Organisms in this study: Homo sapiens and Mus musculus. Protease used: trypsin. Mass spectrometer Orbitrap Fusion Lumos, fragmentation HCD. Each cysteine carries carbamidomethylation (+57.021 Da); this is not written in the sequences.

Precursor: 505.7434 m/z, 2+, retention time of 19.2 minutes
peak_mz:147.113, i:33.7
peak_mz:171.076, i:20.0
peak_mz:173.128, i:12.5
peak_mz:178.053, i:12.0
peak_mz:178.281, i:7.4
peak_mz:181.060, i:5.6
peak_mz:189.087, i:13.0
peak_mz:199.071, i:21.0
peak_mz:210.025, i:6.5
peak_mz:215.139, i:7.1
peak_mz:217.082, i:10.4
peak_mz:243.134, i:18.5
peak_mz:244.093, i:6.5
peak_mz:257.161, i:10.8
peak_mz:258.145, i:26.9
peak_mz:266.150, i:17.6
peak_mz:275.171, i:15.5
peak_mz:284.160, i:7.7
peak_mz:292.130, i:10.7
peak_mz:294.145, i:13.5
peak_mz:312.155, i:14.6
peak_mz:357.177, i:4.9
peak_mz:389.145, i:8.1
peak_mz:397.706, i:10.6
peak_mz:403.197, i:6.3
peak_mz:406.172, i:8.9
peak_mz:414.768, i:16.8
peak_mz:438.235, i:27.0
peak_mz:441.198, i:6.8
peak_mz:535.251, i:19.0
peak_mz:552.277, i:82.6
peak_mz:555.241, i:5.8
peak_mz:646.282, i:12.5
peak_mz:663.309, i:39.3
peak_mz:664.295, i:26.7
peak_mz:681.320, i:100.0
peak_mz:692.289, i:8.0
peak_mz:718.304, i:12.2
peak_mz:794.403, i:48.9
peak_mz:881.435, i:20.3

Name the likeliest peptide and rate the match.
ESLENYQK
Assignment confidence: 99%

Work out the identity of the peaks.
mz,ion
147.113,y1
275.171,y2
438.235,y3
552.277,y4
681.320,y5
794.403,y6
397.706,y6^2
881.435,y7
217.082,b2
257.161,y2-18
258.145,y2-17
535.251,y4-17
663.309,y5-18
664.295,y5-17
199.071,b2-18
312.155,b3-18
441.198,b4-18
555.241,b5-18
718.304,b6-18
189.087,a2
215.139,int. LE-28
243.134,int. LE
244.093,int. EN
292.130,int. YQ
357.177,int. LEN
406.172,int. NYQ